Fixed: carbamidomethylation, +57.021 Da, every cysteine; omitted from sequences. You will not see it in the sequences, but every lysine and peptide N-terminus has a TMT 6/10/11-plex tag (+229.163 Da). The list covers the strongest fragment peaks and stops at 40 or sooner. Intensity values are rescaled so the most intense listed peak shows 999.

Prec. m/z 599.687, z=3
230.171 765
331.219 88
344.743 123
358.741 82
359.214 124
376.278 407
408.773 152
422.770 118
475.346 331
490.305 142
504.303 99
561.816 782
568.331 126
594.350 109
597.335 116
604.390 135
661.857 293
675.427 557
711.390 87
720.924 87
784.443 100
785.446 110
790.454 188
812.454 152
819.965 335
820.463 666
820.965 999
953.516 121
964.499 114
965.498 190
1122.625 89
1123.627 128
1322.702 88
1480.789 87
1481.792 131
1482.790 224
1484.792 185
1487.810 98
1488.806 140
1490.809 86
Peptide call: EKQYDAEVK
Confidence in the match: almost certain, 99%
Alternatives: none close
PTMs: only the fixed ones; Chemical formula: C72[13C]12H136N15[15N]3O24; Matched intensity: 50%; Protein match: Band 7 protein (Dhaf_3314, B8G2I2); Protein's organism: Desulfitobacterium hafniense; Measured neutral mass: 1796.039 Da; Order not fixed by the main ion series: none
Fragment assignments: 230.171 intact tag, 331.219 a1, 358.741 b2++, 359.214 b1, 376.278 y1, 422.770 b3++, 475.346 y2, 504.303 b4++, 561.816 b5++, 597.335 b6++, 604.390 y3, 661.857 b7++, 675.427 y4, 711.390 b8++, 790.454 y5, 953.516 y6, 1122.625 b5, 1322.702 b7

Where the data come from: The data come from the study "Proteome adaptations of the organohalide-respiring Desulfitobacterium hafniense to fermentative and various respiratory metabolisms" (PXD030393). The specimen is from Desulfitobacterium hafniense DCB-2. Conditions of this sample: strain: DCB-2; material: cells; extract: OFF-Gel peptide fraction; fraction: 03. Proteolysis was carried out with trypsin. The spectra come from Orbitrap Fusion Lumos, and fragmentation was by HCD.